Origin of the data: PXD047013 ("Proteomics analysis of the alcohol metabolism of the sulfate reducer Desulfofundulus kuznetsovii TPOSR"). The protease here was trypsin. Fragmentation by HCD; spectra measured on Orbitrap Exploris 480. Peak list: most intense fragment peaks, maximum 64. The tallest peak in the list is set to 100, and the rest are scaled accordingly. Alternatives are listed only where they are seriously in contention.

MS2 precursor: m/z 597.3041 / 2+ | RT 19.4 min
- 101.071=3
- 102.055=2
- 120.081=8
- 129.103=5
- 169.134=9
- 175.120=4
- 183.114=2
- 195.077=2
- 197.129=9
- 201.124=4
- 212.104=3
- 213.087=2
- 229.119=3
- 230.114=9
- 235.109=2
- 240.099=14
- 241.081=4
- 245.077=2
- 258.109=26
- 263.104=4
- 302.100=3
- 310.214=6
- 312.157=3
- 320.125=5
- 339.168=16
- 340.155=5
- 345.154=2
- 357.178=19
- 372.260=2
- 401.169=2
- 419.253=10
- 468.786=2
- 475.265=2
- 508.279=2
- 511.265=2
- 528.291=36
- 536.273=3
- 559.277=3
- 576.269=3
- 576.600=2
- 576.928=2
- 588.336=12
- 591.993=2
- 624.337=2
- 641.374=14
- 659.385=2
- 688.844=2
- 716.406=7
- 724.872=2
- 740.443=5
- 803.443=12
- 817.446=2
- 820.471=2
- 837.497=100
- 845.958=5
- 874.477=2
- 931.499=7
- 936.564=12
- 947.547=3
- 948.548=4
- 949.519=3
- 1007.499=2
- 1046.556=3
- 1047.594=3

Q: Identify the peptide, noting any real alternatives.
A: FDGASGALNVSR, probability 99%

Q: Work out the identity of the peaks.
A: 120.081 Imm-F, 175.120 y1, 235.109 a2, 263.104 b2, 320.125 b3, 475.265 y4, 641.374 y6-H2O, 659.385 y6, 716.406 y7, 803.443 y8, 874.477 y9, 931.499 y10

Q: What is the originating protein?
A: LarA-like N-terminal domain-containing protein (SAMN02745219_01411, A0A1M6F9H2, Desulfofundulus thermosubterraneus), residues 430 to 441.

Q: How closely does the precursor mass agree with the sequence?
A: Theoretical m/z 597.2991; mass error +8.4 ppm.

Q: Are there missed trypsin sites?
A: Zero missed sites.